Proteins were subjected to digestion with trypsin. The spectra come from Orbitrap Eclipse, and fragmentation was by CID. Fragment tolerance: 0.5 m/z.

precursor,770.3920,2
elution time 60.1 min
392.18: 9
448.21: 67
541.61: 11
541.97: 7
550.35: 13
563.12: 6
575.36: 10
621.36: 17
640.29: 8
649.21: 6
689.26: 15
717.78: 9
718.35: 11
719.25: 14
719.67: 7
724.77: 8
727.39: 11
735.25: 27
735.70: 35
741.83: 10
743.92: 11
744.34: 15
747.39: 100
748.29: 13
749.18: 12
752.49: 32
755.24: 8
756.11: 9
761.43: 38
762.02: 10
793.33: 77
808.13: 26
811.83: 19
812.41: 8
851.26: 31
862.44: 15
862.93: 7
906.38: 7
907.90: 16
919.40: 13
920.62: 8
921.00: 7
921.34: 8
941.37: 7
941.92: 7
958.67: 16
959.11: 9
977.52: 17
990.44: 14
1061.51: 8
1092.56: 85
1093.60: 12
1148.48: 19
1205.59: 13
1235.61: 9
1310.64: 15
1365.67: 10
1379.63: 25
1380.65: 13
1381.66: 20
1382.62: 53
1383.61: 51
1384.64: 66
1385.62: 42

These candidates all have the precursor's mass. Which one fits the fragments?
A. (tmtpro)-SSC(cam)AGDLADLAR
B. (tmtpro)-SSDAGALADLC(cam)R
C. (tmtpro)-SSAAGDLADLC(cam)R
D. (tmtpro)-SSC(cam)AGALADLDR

Answer: C ((tmtpro)-SSAAGDLADLC(cam)R).

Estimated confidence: high
Interpreted peaks: 392.18 b1 | 448.21 y3 | 550.35 b3 | 563.12 y4 | 621.36 b4 | 747.39 y6 | 748.29 y6 M+1 | 761.43 p-H2O^2 | 793.33 b6 | 862.44 y7 | 906.38 b7 | 919.40 y8 | 977.52 b8 | 990.44 y9 | 1061.51 y10 | 1092.56 b9 | 1093.60 b9 M+1 | 1148.48 y11 | 1205.59 b10 | 1365.67 b11